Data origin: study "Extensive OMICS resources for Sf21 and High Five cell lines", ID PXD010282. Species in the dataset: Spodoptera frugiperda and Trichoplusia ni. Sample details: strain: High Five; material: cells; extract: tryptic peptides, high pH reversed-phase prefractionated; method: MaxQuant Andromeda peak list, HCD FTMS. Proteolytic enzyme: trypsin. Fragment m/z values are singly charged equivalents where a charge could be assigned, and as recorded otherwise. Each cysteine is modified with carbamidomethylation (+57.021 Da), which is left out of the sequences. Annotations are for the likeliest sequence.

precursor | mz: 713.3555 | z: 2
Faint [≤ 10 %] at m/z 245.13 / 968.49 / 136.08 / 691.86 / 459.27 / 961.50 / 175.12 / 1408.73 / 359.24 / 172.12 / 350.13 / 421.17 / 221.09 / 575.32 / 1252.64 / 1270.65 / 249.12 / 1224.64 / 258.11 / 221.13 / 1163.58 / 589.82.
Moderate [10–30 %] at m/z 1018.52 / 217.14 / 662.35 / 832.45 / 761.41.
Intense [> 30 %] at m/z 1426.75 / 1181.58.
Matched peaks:
175.12: y1
359.24: y3
575.32: y5
662.35: y6
761.41: y7
832.45: y8
961.50: y9
1018.52: y10
1181.58: y11
245.13: b2
1163.58: y11-18
217.14: a2
221.09: int. YG
258.11: int. GEA
350.13: int. YGE
136.08: imm(Y)
Leading candidate: MIYGEAVSTDAIR, favoured; MLYGEAVSTDAIR, outside chance
I/L variants: identical fragment masses.